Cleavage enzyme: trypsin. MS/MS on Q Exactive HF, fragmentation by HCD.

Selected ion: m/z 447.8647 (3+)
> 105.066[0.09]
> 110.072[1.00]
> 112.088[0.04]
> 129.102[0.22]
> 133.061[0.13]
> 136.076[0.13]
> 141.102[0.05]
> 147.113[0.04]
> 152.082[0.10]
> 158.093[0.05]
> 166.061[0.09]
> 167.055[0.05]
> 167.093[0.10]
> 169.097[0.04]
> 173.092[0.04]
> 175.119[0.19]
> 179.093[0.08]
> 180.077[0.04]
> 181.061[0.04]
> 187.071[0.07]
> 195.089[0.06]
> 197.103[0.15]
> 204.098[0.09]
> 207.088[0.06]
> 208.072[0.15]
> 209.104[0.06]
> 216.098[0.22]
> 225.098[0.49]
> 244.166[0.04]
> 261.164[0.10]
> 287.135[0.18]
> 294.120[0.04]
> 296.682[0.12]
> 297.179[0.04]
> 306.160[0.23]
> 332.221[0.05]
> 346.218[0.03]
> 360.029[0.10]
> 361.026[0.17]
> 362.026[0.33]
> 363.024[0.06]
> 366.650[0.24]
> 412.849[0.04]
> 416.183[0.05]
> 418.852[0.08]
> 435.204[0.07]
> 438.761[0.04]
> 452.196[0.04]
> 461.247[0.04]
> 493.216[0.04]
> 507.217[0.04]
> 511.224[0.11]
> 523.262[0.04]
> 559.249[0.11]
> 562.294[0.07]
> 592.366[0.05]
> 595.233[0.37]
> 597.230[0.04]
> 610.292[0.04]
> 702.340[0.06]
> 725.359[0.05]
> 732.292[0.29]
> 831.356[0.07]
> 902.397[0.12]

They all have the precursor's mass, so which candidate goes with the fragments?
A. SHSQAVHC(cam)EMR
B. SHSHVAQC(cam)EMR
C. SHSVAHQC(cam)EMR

A

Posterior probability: 99%
Ions assigned: 110.072 imm H, 112.088 imm R-NH3, 158.093 y1-NH3, 175.119 y1, 197.103 a2, 207.088 b2-H2O, 216.098 SQ internal, 225.098 b2, 287.135 SQA internal, 294.120 b3-H2O, 306.160 y2, 366.650 y5++, 416.183 y6++, 418.852 y10+++, 435.204 y3, 493.216 b5-H2O, 507.217 y8-NH3++, 511.224 b5, 559.249 y9++, 595.233 y4, 610.292 b6, 732.292 y5, 831.356 y6, 902.397 y7